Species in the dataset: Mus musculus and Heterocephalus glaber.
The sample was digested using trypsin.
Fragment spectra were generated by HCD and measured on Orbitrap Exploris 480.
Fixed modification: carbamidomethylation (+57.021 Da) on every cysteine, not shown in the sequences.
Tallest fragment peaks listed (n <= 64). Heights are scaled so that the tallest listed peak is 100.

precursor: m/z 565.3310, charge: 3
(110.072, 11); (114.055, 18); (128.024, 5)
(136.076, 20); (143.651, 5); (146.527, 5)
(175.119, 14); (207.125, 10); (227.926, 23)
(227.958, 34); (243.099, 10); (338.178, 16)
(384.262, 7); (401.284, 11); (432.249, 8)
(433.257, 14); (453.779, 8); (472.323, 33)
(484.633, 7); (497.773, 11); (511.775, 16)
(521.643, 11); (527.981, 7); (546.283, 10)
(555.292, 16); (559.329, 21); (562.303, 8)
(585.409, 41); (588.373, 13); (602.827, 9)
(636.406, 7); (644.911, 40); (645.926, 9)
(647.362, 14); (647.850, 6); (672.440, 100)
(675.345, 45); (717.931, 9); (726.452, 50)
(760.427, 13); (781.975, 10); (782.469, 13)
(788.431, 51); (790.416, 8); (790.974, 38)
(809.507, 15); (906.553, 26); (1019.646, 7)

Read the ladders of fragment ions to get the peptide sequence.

Since the precursor at m/z 565.3310 has charge 3+, its neutral mass is 1692.971 Da.

The y series goes from the C-terminus, and its starting value is water plus a proton (19.018):
y1 175.119: +156.101 = R
y3 401.284: +226.165 = possibly L/I + L/I
y4 472.323: +71.039 = A
y5 585.409: +113.086 = L/I
y6 672.440: +87.031 = S
y7 809.507: +137.067 = H
y8 906.553: +97.046 = P
y9 1019.646: +113.093 = L/I
Interval from the last y ion to the full peptide (MH+): 674.33 = residues not identified by this step

b ions, from the N-terminus, starting at a proton (1.007):
b1 114.055: +113.048 = A with the terminal +42.01
b2 243.099: +129.044 = E
b 675.345: +432.246 = residues not identified by this step
b 788.431: +113.086 = L/I

Putting the steps together: [Acetyl]-AE{432.246}LPHSLA{226.165}R. This is not a full sequence. Read L as L or I.

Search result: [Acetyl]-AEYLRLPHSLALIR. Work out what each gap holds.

The gap of 432.246 is YLR, calculated 432.249.
The gap of 226.165 is LI, calculated 226.168.
The peptide's calculated mass is 1692.968 Da.

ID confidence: secure, 99%
Matched peaks:
H immonium 110.072
b1 114.055
Y immonium 136.076
y1 175.119
b2 243.099
b5^2+ 338.178
y3-17 384.262
y3 401.284
internal-YLR 433.257
y8^2+ 453.779
y4 472.323
y12^3+ 484.633
b8^2+ 511.775
b9-18^2+ 546.283
b9^2+ 555.292
parent-18^3+ 559.329
internal-EYLR 562.303
y5 585.409
y10^2+ 588.373
b10-18^2+ 602.827
y11-17^2+ 636.406
y11^2+ 644.911
b11^2+ 647.362
y6 672.440
b5 675.345
y12-17^2+ 717.931
y12^2+ 726.452
b13^2+ 760.427
y13-18^2+ 781.975
b6 788.431
y13^2+ 790.974
y7 809.507
y8 906.553
y9 1019.646